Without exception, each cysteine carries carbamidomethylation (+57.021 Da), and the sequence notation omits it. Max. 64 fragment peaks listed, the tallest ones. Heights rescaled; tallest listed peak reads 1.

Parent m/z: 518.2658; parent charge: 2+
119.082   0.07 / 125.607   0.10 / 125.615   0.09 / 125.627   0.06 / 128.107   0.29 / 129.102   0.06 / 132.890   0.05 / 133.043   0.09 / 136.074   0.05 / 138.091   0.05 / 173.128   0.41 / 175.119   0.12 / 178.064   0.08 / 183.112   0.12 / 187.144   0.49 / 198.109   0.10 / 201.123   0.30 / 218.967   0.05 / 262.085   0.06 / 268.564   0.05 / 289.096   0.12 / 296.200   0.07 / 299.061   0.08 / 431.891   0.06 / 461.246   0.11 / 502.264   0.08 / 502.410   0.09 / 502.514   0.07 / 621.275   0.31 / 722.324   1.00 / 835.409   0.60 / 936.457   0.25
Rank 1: VTITCRASQ
Confidence: very strong
Mods: only the fixed ones; Chemical formula: C41H74N14O15S; Error: -0.8 ppm; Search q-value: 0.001; Specificity: one end was not made by the enzyme; Order taken from the database: R6-Q9
Fragment assignments:
119.082   0.07 = ? / 125.607   0.10 = ? / 125.615   0.09 = ? / 125.627   0.06 = ? / 128.107   0.29 = ? / 129.102   0.06 = ? / 132.890   0.05 = ? / 133.043   0.09 = C(cam) immonium / 136.074   0.05 = ? / 138.091   0.05 = ? / 173.128   0.41 = a2 / 175.119   0.12 = ? / 178.064   0.08 = ? / 183.112   0.12 = b2-H2O / 187.144   0.49 = ? / 198.109   0.10 = ? / 201.123   0.30 = b2 / 218.967   0.05 = ? / 262.085   0.06 = int. TC / 268.564   0.05 = ? / 289.096   0.12 = ? / 296.200   0.07 = b3-H2O / 299.061   0.08 = ? / 431.891   0.06 = ? / 461.246   0.11 = y4 / 502.264   0.08 = ? / 502.410   0.09 = ? / 502.514   0.07 = ? / 621.275   0.31 = y5 / 722.324   1.00 = y6 / 835.409   0.60 = y7 / 936.457   0.25 = y8

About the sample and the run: Species listed for the study: Mycobacterium tuberculosis and Homo sapiens. Conditions of this sample: extract: FASP tryptic digest. The protein sample was treated with trypsin for digestion. Instrument: Q Exactive, HCD.